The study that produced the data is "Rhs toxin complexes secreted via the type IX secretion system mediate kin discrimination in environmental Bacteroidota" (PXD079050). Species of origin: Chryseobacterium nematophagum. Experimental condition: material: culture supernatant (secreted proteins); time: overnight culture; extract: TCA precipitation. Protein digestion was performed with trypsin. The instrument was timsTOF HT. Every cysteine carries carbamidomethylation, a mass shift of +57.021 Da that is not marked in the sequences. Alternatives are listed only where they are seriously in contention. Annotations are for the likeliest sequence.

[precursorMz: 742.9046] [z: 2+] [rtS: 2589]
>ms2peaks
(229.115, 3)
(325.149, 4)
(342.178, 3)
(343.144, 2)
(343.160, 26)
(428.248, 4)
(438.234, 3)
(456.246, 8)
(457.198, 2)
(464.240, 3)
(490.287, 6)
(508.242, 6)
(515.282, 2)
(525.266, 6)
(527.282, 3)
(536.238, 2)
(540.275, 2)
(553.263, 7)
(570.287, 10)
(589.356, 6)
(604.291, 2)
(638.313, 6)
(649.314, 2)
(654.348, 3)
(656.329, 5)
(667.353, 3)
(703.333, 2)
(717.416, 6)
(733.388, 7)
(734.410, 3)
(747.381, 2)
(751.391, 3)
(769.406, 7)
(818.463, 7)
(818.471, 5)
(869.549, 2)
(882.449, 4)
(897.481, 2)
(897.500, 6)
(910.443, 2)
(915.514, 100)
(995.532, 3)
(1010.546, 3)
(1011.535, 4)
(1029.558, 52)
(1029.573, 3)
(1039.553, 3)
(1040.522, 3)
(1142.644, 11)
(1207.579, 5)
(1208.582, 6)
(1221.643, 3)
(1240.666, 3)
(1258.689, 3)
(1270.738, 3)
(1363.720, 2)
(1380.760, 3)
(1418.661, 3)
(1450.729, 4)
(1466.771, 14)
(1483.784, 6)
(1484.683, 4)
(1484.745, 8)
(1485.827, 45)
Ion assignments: 490.287 y(4) | 589.356 y(5) +V | 717.416 y(6) +Q | 818.463 y(7) +T | 915.514 y(8) +P | 1029.558 y(9) +N | 515.282 y(9) 2+ | 1142.644 y(10) +L | 229.115 b(2) +DL | 343.160 b(3) +N | 456.246 b(4) +L | 570.287 b(5) +N | 897.500 y(8)-H2O | 325.149 b(3)-H2O | 438.234 b(4)-H2O | 553.263 b(5)-NH3 | 1208.582 b(11)-NH3 | 428.248 a(4) | 342.178 internal NLN | 527.282 internal PTQVT | 656.329 internal PTQVTQ[Deamidated]
Assignment: DLNLNPTQVTQ[Deamidated]IK (confidence 95%)
Modifications: deamidation on Q11
Theoretical neutral mass: 1483.7882 Da
Error: +4.3 ppm
Intensity explained: 58%
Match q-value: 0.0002
Observed mass: 1483.795 Da
Residues the ladder does not order: D1-L2, T10-K13